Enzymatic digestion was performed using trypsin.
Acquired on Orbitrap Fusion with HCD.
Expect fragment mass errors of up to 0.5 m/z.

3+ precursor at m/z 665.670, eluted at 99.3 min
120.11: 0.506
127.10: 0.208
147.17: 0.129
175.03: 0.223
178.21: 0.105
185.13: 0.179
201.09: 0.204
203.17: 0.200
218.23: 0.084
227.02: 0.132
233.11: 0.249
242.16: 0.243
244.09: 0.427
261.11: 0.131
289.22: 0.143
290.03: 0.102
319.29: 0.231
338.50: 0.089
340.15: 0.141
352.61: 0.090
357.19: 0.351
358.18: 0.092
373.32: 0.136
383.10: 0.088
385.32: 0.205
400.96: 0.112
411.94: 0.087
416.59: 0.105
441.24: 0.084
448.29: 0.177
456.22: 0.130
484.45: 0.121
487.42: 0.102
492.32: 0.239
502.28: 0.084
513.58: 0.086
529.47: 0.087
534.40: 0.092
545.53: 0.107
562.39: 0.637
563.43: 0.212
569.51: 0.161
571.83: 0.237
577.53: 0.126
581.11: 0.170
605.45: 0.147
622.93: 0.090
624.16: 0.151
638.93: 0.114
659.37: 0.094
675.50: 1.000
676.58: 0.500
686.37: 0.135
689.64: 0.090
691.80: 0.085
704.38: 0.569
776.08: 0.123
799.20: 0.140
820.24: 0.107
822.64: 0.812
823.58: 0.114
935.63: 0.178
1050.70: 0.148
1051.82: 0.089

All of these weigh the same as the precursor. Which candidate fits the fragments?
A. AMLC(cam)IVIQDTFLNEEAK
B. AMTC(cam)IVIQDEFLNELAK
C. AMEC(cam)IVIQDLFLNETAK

C = AMEC(cam)IVIQDLFLNETAK. Matches (b and y ions) = 4 for A, 5 for B and 15 for C.

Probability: 0.99
Assignments:
imm(F): 120.11
y1: 147.17
b2-18: 185.13
b2: 203.17
y2: 218.23
y3: 319.29
y6^2: 338.50
y7^2: 411.94
y4: 448.29
b4: 492.32
y5: 562.39
y5 isotope: 563.43
b5: 605.45
y6: 675.50
y6 isotope: 676.58
b6-18: 686.37
b6: 704.38
y7: 822.64
y7 isotope: 823.58
y8: 935.63
y9: 1050.70
y9 isotope: 1051.82